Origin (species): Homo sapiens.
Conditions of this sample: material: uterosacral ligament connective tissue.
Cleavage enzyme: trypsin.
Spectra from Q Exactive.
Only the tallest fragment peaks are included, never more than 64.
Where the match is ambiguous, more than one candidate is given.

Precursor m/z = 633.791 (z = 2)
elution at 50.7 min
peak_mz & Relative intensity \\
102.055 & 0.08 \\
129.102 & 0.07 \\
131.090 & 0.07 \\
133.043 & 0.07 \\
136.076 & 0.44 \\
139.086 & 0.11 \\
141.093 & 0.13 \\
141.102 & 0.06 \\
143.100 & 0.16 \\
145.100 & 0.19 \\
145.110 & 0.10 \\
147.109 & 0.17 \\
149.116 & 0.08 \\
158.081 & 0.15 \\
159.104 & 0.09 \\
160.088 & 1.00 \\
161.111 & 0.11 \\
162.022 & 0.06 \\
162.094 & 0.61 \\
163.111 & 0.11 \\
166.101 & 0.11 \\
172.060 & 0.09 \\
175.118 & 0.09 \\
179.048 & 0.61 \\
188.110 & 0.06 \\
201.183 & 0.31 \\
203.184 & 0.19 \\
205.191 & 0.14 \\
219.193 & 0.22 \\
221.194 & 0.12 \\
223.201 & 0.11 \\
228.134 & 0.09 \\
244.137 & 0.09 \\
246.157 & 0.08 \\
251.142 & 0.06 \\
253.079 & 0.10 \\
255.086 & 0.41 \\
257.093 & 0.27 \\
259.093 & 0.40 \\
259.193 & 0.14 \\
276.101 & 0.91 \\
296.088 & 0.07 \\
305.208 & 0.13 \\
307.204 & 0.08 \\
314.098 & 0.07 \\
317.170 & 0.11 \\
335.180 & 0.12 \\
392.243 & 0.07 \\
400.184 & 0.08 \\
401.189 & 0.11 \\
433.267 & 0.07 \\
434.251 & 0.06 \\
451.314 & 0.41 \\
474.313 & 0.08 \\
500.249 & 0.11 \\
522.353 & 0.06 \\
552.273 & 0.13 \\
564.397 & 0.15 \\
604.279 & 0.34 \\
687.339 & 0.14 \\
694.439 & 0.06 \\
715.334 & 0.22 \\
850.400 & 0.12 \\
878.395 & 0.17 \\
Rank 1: [iTRAQ8plex]-SC[Carbamidomethyl]YYLPC[Carbamidomethyl]
Certainty: 0.98
Modified residues: an iTRAQ 8-plex tag on the N-terminus, carbamidomethylation on C2 and carbamidomethylation on C7; Monoisotopic mass: 1265.5727 Da; Intensity explained: 25%; Source protein: Metalloproteinase inhibitor 3 (TIMP3, P35625); Residues: 149-155; Organism: Homo sapiens; Neutral mass: 1265.567 Da; Residues whose order the peaks leave open: none
Peak annotations: {"imm(C(cam))": 133.043, "imm(Y)": 136.076, "y_1": 179.048, "y_2": 276.101, "b_1": 392.243, "b_2": 552.273, "a_3": 687.339, "b_3": 715.334, "a_4": 850.400, "b_4": 878.395}